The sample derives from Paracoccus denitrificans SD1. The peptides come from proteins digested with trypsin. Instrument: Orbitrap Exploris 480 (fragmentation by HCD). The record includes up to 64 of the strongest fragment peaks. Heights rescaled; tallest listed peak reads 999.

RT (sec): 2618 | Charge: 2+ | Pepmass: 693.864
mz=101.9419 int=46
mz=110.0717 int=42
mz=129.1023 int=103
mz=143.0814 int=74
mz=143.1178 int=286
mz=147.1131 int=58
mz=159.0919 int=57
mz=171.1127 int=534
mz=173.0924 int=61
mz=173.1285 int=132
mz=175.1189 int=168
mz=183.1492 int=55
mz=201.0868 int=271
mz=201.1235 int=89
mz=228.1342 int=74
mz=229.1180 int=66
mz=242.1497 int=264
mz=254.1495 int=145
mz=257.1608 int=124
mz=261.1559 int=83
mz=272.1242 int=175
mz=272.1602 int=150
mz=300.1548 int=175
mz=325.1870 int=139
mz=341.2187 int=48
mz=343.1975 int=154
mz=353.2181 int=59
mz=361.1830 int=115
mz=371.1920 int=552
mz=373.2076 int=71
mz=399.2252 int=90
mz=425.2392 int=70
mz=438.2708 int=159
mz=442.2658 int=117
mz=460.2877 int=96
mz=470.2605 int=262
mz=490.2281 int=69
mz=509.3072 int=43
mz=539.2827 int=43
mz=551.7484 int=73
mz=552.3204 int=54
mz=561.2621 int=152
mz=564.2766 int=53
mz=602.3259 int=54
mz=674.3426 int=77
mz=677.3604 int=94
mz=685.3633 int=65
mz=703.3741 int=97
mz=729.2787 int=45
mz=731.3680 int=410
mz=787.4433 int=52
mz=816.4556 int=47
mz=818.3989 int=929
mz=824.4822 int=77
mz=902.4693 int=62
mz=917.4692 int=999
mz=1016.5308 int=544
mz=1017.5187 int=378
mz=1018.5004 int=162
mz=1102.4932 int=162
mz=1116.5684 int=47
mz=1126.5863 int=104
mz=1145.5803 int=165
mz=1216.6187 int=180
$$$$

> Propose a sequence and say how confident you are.
1. VAAEVVSGLAEGER, probability 99%

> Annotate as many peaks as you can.
mz,ion
917.4692,y9
818.3989,y8
371.1920,b4
1016.5308,y10
171.1127,b2
731.3680,y7
143.1178,a2
201.0868,AE internal
242.1497,b3
470.2605,b5
1216.6187,y12
272.1242,AAE internal
300.1548,AEV internal
175.1189,y1
1145.5803,y11
343.1975,a4
561.2621,y5
442.2658,a5
361.1830,y3
399.2252,AEVV internal
201.1235,EV-CO internal
674.3426,y6
143.0814,AA internal
490.2281,y4
229.1180,EV internal
173.0924,AE-CO internal

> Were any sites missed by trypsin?
Zero.

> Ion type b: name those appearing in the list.
b2, b3, b4 and b5.

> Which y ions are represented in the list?
y1, y3, y4, y5, y6, y7, y8, y9, y10, y11 and y12.